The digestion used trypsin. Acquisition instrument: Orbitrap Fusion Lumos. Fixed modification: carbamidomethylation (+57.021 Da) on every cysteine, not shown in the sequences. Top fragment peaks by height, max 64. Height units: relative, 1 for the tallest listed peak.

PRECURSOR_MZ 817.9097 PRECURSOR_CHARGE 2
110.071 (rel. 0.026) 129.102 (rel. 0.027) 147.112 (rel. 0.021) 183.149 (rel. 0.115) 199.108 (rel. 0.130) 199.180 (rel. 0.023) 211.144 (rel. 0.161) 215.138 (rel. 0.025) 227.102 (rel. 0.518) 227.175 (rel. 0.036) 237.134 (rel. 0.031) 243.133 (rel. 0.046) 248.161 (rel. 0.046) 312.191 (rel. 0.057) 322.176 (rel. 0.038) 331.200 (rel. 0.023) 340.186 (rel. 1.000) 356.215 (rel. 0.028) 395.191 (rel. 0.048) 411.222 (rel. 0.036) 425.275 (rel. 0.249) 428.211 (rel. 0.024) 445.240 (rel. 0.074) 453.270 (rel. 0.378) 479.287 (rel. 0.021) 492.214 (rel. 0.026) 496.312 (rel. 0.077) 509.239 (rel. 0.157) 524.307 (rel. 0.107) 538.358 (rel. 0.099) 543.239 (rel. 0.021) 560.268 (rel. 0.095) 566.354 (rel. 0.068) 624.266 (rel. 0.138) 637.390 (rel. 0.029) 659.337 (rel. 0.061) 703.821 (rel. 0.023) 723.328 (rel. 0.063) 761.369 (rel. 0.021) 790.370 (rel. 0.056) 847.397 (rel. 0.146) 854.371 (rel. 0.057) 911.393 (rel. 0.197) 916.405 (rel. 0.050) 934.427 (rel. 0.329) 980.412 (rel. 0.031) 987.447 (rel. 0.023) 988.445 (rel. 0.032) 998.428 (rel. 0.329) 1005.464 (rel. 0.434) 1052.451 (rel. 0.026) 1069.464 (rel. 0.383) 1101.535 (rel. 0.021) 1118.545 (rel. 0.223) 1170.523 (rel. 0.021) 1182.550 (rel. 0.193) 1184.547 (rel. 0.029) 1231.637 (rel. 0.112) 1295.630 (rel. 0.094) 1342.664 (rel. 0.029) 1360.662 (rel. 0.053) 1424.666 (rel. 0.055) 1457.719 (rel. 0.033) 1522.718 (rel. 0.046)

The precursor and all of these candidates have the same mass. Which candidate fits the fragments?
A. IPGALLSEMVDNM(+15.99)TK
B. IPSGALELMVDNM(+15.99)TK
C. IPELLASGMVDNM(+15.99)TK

C; IPELLASGMVDNM(+15.99)TK. Looking at matched b and y ions, we get 11 for A, 10 for B and 19 for C.

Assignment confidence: 0.99
Assignments:
340.186: b3
227.102: int PE
1005.464: y10-CH4SO
1069.464: y10
453.270: b4
934.427: y9-CH4SO
998.428: y9
425.275: a4
1118.545: y11-CH4SO
911.393: y8
1182.550: y11
211.144: b2
509.239: y4
847.397: y8-CH4SO
624.266: y5
199.108: int PE-CO
183.149: a2
1231.637: y12-CH4SO
524.307: int PELLA
538.358: a5
560.268: y5-CH4SO
1295.630: y12
445.240: y4-CH4SO
566.354: b5
723.328: y6
659.337: y6-CH4SO
312.191: a3
854.371: y7
790.370: y7-CH4SO
1424.666: y13
395.191: y3
243.133: int EL
248.161: y2
322.176: b3-H2O
227.175: int LL
1457.719: y14-CH4SO
980.412: y9-H2O
637.390: b6
356.215: int ELL
129.102: y1-H2O
492.214: y4-NH3
215.138: int EL-CO
331.200: y3-CH4SO
199.180: int LL-CO
147.112: y1
761.369: y14²⁺